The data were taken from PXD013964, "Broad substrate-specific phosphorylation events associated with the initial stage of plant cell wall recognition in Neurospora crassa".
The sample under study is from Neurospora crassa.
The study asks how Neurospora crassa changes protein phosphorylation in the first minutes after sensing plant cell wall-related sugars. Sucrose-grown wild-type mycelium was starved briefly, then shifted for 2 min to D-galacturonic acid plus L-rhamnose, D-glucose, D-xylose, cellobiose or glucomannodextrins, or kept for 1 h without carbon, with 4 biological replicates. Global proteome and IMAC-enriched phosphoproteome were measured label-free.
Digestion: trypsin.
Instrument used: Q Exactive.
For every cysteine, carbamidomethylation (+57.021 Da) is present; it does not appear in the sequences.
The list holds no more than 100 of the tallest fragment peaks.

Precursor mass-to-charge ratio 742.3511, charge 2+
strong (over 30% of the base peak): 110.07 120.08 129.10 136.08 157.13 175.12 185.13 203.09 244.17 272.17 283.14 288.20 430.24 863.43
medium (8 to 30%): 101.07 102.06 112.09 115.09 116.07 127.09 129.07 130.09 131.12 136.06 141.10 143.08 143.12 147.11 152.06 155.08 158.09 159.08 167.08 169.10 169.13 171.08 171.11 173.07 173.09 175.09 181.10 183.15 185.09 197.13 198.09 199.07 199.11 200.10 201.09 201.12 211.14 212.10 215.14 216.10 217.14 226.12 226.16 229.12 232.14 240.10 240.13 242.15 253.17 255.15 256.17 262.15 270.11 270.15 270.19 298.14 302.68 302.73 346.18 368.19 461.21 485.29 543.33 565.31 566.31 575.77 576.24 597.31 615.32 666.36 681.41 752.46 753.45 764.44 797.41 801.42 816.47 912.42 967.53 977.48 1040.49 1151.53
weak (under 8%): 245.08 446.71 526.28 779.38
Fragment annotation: 175.12 is y(1)+ +R, 262.15 is y(2)+ +S, 565.31 is y(5)+ +GFV, 666.36 is y(6)+ +T, 797.41 is y(7)+ +M, 912.42 is y(8)+ +D, 1040.49 is y(9)+ +Q, 203.09 is b(2)+ +AM, 158.09 is y(1)-NH3+, 779.38 is y(7)-H2O+, 1151.53 is y(10)-NH3+, 575.77 is y(10)-H2O++, 175.09 is a(2)+, 101.07 is imm(Q), 112.09 is imm(R-NH3), 120.08 is imm(F)
Call: AMLQQDMTGFVSR - 90%
PTMs: none
Elemental formula: C62H102N18O20S2
Monoisotopic mass: 1482.6959 Da
Error: -5.6 ppm
Cleavages seen: 8 of 12
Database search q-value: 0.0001
Observed mass: 1482.688 Da
Stretches of unproven order: A1-M2, L3-Q4, G9-V11